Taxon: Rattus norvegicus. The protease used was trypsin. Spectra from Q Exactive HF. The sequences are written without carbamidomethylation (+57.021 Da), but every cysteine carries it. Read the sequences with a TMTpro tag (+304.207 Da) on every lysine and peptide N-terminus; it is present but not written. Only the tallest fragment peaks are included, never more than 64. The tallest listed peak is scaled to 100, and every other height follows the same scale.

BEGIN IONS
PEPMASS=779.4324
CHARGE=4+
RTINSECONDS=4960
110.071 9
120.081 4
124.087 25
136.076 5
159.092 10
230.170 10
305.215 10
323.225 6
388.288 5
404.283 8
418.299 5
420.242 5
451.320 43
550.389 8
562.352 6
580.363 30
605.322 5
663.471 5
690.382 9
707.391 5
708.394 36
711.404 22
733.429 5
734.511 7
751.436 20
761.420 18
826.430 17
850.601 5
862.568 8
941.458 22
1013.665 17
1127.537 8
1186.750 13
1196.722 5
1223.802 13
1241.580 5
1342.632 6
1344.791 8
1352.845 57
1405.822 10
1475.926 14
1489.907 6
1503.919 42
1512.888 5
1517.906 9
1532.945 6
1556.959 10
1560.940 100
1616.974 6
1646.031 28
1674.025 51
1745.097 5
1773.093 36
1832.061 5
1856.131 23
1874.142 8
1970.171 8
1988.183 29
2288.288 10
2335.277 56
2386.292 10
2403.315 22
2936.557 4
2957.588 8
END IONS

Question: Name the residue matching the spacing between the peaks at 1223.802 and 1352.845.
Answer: The spacing of 129.043 matches glutamate (E), whose residue mass is 129.043.

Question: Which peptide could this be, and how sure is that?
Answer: LKYPIEHGIITNWDDMEK [very strong, 99%]

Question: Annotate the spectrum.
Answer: y(1) 451.320 | y(2) 580.363 | y(3) 711.404 | y(4) 826.430 | y(5) 941.458 | y(6) 1127.537 | y(7) 1241.580 | y(8) 1342.632 | b(1) 418.299 | b(2) 850.601 | b(3) 1013.665 | b(5) 1223.802 | b(6) 1352.845 | b(7) 1489.907 | b(10) 1773.093 | b(11) 1874.142 | b(12) 1988.183 | y(2)-H2O 562.352 | b(11)-H2O 1856.131 | b(12)-H2O 1970.171 | b(15)-H2O 2386.292 | a(10) 1745.097 | H immonium 110.071 | Y immonium 136.076 | W immonium 159.092 | tag ion 305.215

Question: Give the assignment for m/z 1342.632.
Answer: Peak at m/z 1342.632, assigned y(8): the last 8 residues (TNWDDMEK), charge 1+.

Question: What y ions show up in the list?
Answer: y1, y2, y3, y4, y5, y6, y7 and y8.

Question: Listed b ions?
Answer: b1, b2, b3, b5, b6, b7, b10, b11 and b12.

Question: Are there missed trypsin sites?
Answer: After K2; 1 in total.